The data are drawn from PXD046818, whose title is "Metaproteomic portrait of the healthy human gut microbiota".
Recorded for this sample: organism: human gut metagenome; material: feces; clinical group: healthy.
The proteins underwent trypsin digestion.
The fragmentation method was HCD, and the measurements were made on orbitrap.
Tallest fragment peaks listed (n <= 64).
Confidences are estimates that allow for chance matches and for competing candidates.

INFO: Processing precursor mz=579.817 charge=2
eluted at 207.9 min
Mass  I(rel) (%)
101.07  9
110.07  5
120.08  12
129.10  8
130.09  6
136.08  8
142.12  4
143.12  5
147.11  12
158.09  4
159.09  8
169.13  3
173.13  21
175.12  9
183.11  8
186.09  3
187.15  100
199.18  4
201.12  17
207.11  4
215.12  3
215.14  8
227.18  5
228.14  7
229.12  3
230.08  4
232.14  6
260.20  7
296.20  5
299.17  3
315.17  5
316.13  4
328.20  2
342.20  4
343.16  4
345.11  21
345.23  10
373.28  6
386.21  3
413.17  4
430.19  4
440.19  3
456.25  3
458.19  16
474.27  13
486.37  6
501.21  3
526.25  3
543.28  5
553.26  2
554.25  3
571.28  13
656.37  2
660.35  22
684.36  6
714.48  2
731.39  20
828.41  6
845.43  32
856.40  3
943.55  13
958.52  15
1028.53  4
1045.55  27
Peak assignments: y1 175.12; y2 232.14; y3 345.23; y4 474.27; y5 660.35; y6 731.39; y7 845.43; y8 958.52; y9 1045.55; b2 201.12; y1-NH3 158.09; y2-NH3 215.12; y3-NH3 328.20; y7-NH3 828.41; y9-NH3 1028.53; b2-H2O 183.11; b3-H2O 296.20; a2 173.13; LNA internal 299.17; SLN internal 315.17; SLNA internal 386.21; NAWE internal 501.21; W immonium 159.09
Plausible peptides:
1. LSLNAWEIGR (99%)
Modifications: none
Formula: C52H83N15O15
Bond coverage: 9 of 9
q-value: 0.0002
Residues whose order the peaks leave open: none